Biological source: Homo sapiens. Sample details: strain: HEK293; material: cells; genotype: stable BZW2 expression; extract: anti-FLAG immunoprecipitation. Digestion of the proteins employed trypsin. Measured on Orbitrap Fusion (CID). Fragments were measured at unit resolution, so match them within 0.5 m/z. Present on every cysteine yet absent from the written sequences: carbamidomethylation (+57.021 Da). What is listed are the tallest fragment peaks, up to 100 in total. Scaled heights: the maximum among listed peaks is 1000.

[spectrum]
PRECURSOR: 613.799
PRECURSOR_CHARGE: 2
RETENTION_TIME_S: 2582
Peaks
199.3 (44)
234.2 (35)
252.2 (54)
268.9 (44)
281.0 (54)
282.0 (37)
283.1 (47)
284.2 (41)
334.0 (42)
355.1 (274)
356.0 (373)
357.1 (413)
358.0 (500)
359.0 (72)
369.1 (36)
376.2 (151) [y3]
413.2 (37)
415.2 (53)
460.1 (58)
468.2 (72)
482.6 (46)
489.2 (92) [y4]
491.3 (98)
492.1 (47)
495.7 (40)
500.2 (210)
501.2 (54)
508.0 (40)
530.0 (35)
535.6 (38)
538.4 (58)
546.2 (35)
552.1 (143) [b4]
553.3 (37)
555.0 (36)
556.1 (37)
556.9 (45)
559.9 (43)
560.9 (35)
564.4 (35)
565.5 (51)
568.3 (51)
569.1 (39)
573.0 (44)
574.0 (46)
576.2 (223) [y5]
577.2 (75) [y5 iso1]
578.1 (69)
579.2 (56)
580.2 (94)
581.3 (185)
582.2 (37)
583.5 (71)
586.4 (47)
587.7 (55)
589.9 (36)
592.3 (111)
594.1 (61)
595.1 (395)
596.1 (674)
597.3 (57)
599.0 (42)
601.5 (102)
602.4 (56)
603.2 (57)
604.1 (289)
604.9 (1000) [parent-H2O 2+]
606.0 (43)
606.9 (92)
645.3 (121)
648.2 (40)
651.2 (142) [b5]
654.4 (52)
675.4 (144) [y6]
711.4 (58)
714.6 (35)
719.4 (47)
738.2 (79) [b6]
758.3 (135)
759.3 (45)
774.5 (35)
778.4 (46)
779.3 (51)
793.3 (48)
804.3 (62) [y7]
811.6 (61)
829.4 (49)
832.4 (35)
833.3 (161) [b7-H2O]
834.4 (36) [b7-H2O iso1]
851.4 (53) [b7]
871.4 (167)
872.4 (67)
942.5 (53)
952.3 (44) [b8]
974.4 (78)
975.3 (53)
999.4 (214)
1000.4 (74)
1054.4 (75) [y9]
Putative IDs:
1) [Carbamyl]-ESYEVSLTQK	0.80
Neutral mass: 1225.583 Da